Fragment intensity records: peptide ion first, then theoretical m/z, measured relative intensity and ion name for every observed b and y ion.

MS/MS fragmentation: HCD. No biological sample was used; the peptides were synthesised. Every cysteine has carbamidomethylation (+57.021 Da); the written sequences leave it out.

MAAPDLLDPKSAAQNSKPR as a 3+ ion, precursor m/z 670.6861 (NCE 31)
175.119; 5% "y1",
203.085; 50% "b2",
272.172; 8% "y2",
274.122; 30% "b3",
371.175; 1% "b4",
400.267; 2% "y3",
479.757; 3% "y9^2",
487.299; 5% "y4",
543.804; 5% "y10^2",
592.331; 95% "y11^2",
599.286; 2% "b6",
601.342; 6% "y5",
641.329; 2% "b13^2",
649.844; 15% "y12^2",
705.358; 3% "b14^2",
706.386; 21% "y13^2",
712.370; 2% "b7",
729.400; 4% "y6",
762.928; 22% "y14^2",
800.437; 5% "y7",
820.442; 23% "y15^2",
827.397; 2% "b8",
868.968; 100% "y16^2",
871.474; 4% "y8",
904.487; 29% "y17^2",
924.450; 1% "b9",
940.005; 19% "y18^2",
958.506; 12% "y9",
1183.654; 27% "y11",
1298.681; 4% "y12"

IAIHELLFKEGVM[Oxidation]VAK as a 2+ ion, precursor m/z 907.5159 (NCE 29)
147.113; 45% "y1",
185.128; 17% "b2",
218.150; 23% "y2",
317.218; 11% "y3",
435.271; 44% "b4",
464.254; 15% "y4",
564.314; 83% "b5",
620.344; 27% "y6",
677.398; 84% "b6",
749.386; 33% "y7",
758.913; 100% "y13^2",
790.482; 63% "b7",
798.945; 17% "b14^2",
815.455; 33% "y14^2",
850.974; 13% "y15^2",
877.481; 36% "y8",
937.551; 46% "b8",
1024.550; 67% "y9",
1137.634; 45% "y10",
1250.718; 32% "y11",
1251.710; 21% "b11",
1350.778; 13% "b12",
1379.760; 45% "y12"

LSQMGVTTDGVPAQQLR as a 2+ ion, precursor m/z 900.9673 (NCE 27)
175.119; 6% "y1",
201.123; 3% "b2",
288.203; 3% "y2",
329.182; 13% "b3",
416.262; 4% "y3",
460.222; 1% "b4",
517.244; 6% "b5",
544.320; 1% "y4",
615.357; 3% "y5",
616.312; 10% "b6",
671.360; 1% "y13^2",
712.410; 100% "y6",
717.360; 4% "b7",
736.880; 1% "y14^2",
800.909; 4% "y15^2",
811.478; 4% "y7",
818.408; 1% "b8",
844.425; 1% "y16^2",
868.500; 28% "y8",
933.435; 1% "b9",
983.527; 19% "y9",
990.456; 4% "b10",
1084.575; 29% "y10",
1089.525; 10% "b11",
1185.622; 72% "y11",
1284.691; 9% "y12",
1341.712; 30% "y13",
1472.753; 10% "y14"

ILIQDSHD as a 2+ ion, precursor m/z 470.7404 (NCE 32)
134.045; 3% "y1",
227.175; 50% "b2",
271.104; 43% "y2",
357.656; 4% "y6^2",
358.136; 30% "y3",
473.163; 37% "y4",
601.221; 36% "y5",
714.305; 100% "y6",
827.389; 33% "y7"

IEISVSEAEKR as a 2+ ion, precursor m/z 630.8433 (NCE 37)
175.119; 38% "y1",
243.134; 100% "b2",
303.214; 34% "y2",
356.218; 3% "b3",
360.188; 4% "y6^2",
432.257; 3% "y3",
453.238; 9% "y8^2",
503.294; 19% "y4",
509.780; 6% "y9^2",
574.301; 2% "y10^2",
632.336; 11% "y5",
719.368; 71% "y6",
818.437; 37% "y7",
905.469; 100% "y8",
1018.553; 58% "y9",
1147.595; 16% "y10"